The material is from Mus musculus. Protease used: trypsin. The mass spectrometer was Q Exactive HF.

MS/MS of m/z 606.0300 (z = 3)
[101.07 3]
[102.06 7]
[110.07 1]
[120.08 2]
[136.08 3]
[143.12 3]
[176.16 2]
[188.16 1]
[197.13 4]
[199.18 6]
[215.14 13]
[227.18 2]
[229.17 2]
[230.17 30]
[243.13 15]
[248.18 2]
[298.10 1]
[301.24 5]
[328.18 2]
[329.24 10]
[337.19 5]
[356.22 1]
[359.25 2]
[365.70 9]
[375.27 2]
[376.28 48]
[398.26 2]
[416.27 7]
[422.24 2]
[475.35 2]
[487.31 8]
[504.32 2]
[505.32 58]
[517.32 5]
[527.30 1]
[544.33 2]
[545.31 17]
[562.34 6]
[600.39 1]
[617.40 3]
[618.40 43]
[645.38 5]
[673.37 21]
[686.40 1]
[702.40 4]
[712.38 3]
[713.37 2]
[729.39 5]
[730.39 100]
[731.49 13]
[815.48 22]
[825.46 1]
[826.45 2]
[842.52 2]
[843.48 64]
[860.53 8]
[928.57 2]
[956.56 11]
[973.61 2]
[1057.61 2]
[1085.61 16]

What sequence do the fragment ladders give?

The precursor, m/z 606.0300 with charge state 3+, has neutral mass 1815.068 Da.

y series, read from the C-terminus, starting from water plus a proton (19.018):
y1 376.28: +357.26 = K(+229.16)
y2 505.32: +129.04 = E
y3 618.40: +113.08 = L/I
y4 731.49: +113.09 = L/I
y5 860.53: +129.04 = E
y6 973.61: +113.08 = L/I
Subtract the last y ion from the whole peptide (MH+): 842.47 = a gap, left open

b series, N-terminal end first, starting from the mass of a proton (1.007):
b1 329.24: +328.23 = V with the terminal +229.16
b2 416.27: +87.03 = S
b3 545.31: +129.04 = E
b4 673.37: +128.06 = Q
b5 730.39: +57.02 = G
b6 843.48: +113.09 = L/I
b7 956.56: +113.08 = L/I
b8 1085.61: +129.05 = E

The matching sequence is (+229.16)-VSEQGLIEILEK(+229.16), which has a calculated mass of 1815.076 Da. Caveat: nothing in these steps tells L from I.

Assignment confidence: fairly high
Explained peaks:
  376.28 y1
  505.32 y2
  618.40 y3
  731.49 y4
  860.53 y5
  973.61 y6
  487.31 y6++
  329.24 b1
  416.27 b2
  545.31 b3
  673.37 b4
  730.39 b5
  843.48 b6
  956.56 b7
  1085.61 b8
  359.25 y1-NH3
  600.39 y3-H2O
  842.52 y5-H2O
  398.26 b2-H2O
  527.30 b3-H2O
  712.38 b5-H2O
  713.37 b5-NH3
  825.46 b6-H2O
  826.45 b6-NH3
  301.24 a1
  517.32 a3
  645.38 a4
  702.40 a5
  815.48 a6
  928.57 a7
  1057.61 a8
  199.18 internal LI-CO
  215.14 internal IE-CO
  227.18 internal LI
  243.13 internal IE
  356.22 internal LIE
  101.07 immonium Q
  102.06 immonium E
  230.17 tag ion